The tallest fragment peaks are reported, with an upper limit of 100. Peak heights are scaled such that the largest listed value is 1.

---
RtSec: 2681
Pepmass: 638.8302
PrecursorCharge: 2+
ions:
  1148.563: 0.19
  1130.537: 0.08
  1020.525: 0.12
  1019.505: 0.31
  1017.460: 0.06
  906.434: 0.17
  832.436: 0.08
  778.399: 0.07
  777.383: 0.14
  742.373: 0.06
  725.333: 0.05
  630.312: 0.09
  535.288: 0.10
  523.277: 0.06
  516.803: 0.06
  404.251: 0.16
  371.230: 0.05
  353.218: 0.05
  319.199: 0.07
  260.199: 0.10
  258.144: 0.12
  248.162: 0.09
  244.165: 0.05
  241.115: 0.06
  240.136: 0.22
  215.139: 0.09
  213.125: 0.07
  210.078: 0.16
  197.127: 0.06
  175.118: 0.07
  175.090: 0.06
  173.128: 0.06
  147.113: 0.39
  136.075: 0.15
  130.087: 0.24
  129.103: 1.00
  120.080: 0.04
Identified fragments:
147.113 y1 +K
260.199 y2 +L
404.251 y4 +GS
535.288 y5 +M
777.383 y7 +NQ
906.434 y8 +E
1019.505 y9 +L
1148.563 y10 +E
258.144 b2 +KE
371.230 b3 +L
742.373 b6 +ENQ
1017.460 b9 +MGS
1130.537 b10 +L
129.103 y1-H2O
130.087 y1-NH3
240.136 b2-H2O
241.115 b2-NH3
353.218 b3-H2O
725.333 b6-NH3
630.312 p-NH3^2
Plausible peptides:
1) KELENQMGSLK 99%
Modified residues: none | Calculated monoisotopic mass: 1275.6493 Da | Matched intensity: 73% | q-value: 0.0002 | Protein: Sarcolemmal membrane-associated protein (Slmap, P0C219) | Location: 746-756 | Organism: Rattus norvegicus

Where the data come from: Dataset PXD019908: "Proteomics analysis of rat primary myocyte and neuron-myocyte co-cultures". Biological source: Rattus norvegicus. Experimental condition: material: neonatal cardiomyocyte and sympathetic neuron co-culture cells; treatment: co-culture with sympathetic stellate neurons. enzyme=trypsin. The experiment used Q Exactive as its mass spectrometer.